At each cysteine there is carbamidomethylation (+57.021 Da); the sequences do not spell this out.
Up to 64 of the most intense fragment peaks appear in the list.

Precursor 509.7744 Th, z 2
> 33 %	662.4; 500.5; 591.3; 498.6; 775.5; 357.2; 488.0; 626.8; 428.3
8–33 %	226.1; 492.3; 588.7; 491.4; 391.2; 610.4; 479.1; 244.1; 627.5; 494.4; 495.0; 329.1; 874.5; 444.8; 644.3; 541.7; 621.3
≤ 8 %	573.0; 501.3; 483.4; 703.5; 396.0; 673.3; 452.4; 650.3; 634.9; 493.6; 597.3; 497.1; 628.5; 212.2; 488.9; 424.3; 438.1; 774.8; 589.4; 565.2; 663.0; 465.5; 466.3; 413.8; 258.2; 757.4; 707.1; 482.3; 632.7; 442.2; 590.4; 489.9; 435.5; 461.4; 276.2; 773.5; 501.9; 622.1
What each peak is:
b2-H2O: 226.1
b2: 244.1
y2: 276.2
a3: 329.1
b3: 357.2
y3: 391.2
b4: 428.3
precursor-H2O^2: 500.5
y5: 591.3
b6-H2O: 610.4
y6-H2O: 644.3
y6: 662.4
y7-H2O: 757.4
y7: 775.5
y8: 874.5
Leading candidate: (+43.01)-TVIASLDEK, strong, 85%; none of these, very weak, 15%
PTMs: carbamylation on the N-terminus | Elemental formula: C43H75N11O17 | Calculated mass: 1017.5342 Da | Precursor mass error: +0.0 ppm | Intensity explained: 50% | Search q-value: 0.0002 | Protein match: Uncharacterized sugar epimerase YhfK (yhfK, O07609) | Species: Bacillus subtilis

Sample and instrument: Sample organism: Bacillus subtilis subsp. subtilis str. 168. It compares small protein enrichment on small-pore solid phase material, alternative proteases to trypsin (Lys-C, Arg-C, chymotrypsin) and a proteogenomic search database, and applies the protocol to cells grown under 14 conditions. Digestion: trypsin. Acquired with CID fragmentation. The fragment scans are low resolution (about ±0.5 m/z).